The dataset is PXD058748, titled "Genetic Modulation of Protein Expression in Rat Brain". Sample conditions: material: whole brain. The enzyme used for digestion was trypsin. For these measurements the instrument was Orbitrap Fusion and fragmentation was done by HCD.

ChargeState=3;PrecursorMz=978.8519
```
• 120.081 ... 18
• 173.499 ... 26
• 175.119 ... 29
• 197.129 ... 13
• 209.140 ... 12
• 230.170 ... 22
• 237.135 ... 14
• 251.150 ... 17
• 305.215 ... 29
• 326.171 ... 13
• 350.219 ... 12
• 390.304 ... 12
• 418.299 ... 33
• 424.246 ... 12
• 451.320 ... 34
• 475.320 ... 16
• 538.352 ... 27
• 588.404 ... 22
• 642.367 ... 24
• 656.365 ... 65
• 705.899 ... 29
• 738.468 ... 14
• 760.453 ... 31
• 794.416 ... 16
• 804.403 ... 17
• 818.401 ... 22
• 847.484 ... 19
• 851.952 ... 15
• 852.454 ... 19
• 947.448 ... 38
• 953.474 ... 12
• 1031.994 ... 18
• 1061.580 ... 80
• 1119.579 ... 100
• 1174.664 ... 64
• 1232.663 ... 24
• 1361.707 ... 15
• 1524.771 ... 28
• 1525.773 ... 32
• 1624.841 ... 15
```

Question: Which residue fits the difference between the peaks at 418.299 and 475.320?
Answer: gap=57.021; residue=glycine (G); residue mass=57.021

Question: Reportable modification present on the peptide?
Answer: Yes (a TMTpro tag on the N-terminus).

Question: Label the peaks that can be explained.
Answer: 175.12 is y1 +R, 794.42 is y6, 1119.58 is y9 +PVE, 1232.66 is y10 +I, 1361.71 is y11 +E, 1524.77 is y12 +Y, 418.30 is b1 +[TMTpro]-L, 475.32 is b2 +G, 588.40 is b3 +L, 760.45 is b5 +GD, 847.48 is b6 +S, 1061.58 is b8 +VD, 1174.66 is b9 +L, 656.37 is b10 2+ +H, 705.90 is b11 2+ +V, 851.95 is b13 2+ +YE, 390.30 is a1, 197.13 is internal PV, 209.14 is internal HV-CO, 237.14 is internal HV, 251.15 is internal LH, 326.17 is internal PVE, 350.22 is internal LHV, 305.22 is whole tag, 852.45 is b13 2+ 13C, 1525.77 is y12 13C

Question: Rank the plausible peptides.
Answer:
1. [TMTpro]-LGLGDSVDLHVYEIPVEYQTVQR - 0.99

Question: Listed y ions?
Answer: y1, y6, y9, y10, y11 and y12.

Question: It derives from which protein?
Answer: Pyroglutamyl-peptidase 1 (Pgpep1, Q76IC5), residues 34 to 56.

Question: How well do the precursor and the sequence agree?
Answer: Error in ppm: -4.1 (calculated m/z 978.8559).